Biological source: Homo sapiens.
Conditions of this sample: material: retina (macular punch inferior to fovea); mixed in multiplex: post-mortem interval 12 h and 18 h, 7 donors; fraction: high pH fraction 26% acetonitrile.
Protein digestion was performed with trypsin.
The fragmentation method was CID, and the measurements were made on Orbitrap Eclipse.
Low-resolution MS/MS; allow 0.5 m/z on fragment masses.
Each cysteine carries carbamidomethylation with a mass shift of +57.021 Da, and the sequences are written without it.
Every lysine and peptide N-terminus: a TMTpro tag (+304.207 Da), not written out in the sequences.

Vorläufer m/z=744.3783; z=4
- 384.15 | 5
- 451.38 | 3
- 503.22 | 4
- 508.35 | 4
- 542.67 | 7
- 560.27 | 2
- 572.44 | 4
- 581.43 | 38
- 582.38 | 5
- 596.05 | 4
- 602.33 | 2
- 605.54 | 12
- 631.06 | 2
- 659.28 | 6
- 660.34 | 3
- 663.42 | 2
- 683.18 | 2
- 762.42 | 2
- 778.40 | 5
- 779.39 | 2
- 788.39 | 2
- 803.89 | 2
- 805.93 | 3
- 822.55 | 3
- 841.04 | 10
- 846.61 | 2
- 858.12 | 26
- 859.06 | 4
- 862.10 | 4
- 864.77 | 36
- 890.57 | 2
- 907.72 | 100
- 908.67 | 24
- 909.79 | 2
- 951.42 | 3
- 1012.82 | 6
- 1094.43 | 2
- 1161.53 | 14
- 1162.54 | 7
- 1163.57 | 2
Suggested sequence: TTGVVLDSGDGVTHAVPIYEGFAMPH, probability 0.90
Modifications: only the fixed ones
Formula: C127[13C]7H205N31[15N]2O41S
Theoretical neutral mass: 2973.4867 Da
Precursor error: -0.9 ppm
Precursor neutral mass: 2973.484 Da
Termini: one end was not made by the enzyme
Annotation: 384.15 y3, 602.33 y5, 659.28 y6, 788.39 y7, 951.42 y8, 1161.53 y10, 581.43 y10^2+, 663.42 b4, 762.42 b5, 822.55 b14^2+, 858.12 b15^2+, 907.72 b16^2+, 1012.82 b18^2+, 660.34 y6 isotope, 1162.54 y10 isotope